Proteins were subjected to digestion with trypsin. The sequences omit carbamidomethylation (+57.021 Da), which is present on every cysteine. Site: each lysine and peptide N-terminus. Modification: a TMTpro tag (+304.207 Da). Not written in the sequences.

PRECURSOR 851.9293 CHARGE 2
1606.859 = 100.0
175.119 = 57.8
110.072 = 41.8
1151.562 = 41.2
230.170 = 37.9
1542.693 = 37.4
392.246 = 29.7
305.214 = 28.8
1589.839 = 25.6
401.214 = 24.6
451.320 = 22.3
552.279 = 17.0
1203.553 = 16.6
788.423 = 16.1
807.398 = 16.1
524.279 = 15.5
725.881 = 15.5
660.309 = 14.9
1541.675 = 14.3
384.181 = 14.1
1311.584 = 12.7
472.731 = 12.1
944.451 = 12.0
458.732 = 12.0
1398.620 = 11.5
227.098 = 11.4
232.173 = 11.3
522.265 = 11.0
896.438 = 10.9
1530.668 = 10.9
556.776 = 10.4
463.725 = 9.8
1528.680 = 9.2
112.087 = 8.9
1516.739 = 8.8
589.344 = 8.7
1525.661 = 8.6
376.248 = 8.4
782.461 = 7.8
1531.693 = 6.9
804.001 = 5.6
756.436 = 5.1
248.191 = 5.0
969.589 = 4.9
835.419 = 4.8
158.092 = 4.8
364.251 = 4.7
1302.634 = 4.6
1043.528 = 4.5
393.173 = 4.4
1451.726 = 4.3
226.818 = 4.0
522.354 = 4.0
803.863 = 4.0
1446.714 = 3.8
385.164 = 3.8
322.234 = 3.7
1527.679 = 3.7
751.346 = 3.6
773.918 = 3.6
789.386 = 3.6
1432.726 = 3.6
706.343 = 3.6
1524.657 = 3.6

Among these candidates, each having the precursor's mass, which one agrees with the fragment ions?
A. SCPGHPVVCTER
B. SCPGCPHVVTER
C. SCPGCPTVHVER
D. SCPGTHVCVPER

It is D, SCPGTHVCVPER.

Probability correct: 0.90
Peaks accounted for: imm(H) at 110.072 | imm(R-NH3) at 112.087 | y1-NH3 at 158.092 | y1 at 175.119 | tag ion at 305.214 | a1 at 364.251 | b1 at 392.246 | y3 at 401.214 | b6-H2O(2+) at 463.725 | b6(2+) at 472.731 | b7(2+) at 522.265 | a2 at 524.279 | b2 at 552.279 | y5 at 660.309 | b4 at 706.343 | b5-H2O at 789.386 | b5 at 807.398 | y7 at 896.438 | b6 at 944.451 | b7 at 1043.528 | y10 at 1151.562 | b8 at 1203.553 | b9 at 1302.634 | y11 at 1311.584